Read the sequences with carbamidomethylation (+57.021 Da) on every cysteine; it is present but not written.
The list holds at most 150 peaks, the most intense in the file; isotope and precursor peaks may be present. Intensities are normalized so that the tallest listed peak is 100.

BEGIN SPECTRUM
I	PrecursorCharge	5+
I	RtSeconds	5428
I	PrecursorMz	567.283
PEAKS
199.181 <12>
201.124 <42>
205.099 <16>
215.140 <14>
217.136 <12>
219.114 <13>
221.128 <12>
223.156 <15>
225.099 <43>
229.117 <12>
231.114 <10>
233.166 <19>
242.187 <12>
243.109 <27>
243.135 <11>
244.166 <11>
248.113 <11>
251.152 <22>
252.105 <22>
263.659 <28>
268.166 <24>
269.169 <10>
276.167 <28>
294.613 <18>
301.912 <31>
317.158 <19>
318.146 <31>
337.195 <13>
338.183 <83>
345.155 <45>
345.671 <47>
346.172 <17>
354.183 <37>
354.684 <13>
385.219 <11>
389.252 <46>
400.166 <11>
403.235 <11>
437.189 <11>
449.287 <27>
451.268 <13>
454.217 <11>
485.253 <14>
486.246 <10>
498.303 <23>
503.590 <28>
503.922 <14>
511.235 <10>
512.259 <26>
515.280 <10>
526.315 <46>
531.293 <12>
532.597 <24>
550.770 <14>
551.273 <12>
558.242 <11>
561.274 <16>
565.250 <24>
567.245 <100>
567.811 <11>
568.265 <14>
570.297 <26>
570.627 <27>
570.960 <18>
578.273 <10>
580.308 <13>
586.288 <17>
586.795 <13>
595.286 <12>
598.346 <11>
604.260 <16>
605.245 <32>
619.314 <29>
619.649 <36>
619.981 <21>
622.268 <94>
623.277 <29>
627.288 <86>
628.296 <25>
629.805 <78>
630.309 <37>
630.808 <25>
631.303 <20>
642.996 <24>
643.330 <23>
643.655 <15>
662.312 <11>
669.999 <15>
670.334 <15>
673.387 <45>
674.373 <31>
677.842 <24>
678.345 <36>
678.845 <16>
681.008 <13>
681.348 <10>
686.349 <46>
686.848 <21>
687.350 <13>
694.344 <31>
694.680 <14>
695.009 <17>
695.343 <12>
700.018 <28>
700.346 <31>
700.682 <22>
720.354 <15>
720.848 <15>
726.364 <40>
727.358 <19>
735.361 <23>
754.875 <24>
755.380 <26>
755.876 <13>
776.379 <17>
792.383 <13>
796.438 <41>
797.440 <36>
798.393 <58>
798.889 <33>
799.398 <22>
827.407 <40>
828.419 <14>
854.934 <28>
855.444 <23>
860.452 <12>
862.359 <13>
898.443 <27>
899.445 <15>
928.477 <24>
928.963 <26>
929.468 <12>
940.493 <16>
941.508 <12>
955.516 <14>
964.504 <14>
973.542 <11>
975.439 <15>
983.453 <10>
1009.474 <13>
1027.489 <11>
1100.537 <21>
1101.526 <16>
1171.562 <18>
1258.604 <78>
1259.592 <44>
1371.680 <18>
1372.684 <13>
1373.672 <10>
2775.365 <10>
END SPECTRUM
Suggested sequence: GAHNGQGLGNAFLSHISACD(-h2o)GIFHLTR [strong]
Formula: C123H186N40O36S
Share of listed intensity explained: 51%
Bond coverage: 20 of 26
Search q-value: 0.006
Species: Homo sapiens
Precursor neutral mass: 2831.379 Da
Order not shown by the fragments: A2-G5, D20-I22, T26-R27
Fragment matches: y2 (276.17), y3 (389.25), y4 (526.32), y4 2+ (263.66), y5 (673.39), y5 2+ (337.20), y8 (940.49), y9 (1100.54), y9 2+ (550.77), y10 (1171.56), y10 2+ (586.29), y11 (1258.60), y11 2+ (629.81), y12 (1371.68), y12 2+ (686.35), y13 2+ (754.88), y13 3+ (503.59), y14 2+ (798.39), y14 3+ (532.60), y15 2+ (854.93), y15 3+ (570.30), y16 2+ (928.48), y17 3+ (643.00), y18 3+ (681.01), y19 3+ (700.02), y26 (2775.37), b5 (437.19), b6 (565.25), b7 (622.27), b8 (735.36), b9 (792.38), b13 2+ (619.31), y6-NH3 2+ (385.22), y12-NH3 2+ (677.84), b3-H2O (248.11), b7-H2O (604.26), b7-NH3 (605.25), int. LS (201.12), int. LT (215.14), int. AF (219.11), int. HI-CO (223.16), int. SH (225.10), int. GQG (243.11), int. HI (251.15), int. LSH (338.18), int. LSHI (451.27), int. FLSH (485.25), y13 3+ M+1 (503.92), y9 2+ M+1 (551.27), y15 3+ M+1 (570.63), y15 3+ M+2 (570.96), y10 2+ M+1 (586.80), b7 M+1 (623.28), y11 2+ M+1 (630.31), y11 2+ M+2 (630.81), y17 3+ M+1 (643.33), y12-NH3 2+ M+1 (678.35), y12-NH3 2+ M+2 (678.85), y18 3+ M+1 (681.35), y12 2+ M+1 (686.85), y12 2+ M+2 (687.35), y13 2+ M+1 (755.38), y13 2+ M+2 (755.88), y14 2+ M+1 (798.89), y14 2+ M+2 (799.40), y12 M+1 (1372.68)

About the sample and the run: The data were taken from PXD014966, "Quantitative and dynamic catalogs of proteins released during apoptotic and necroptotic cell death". The specimen is from Homo sapiens. The sample: time: 7 h; method: label-free. Proteolysis was carried out with trypsin. Ion dissociation was performed by HCD.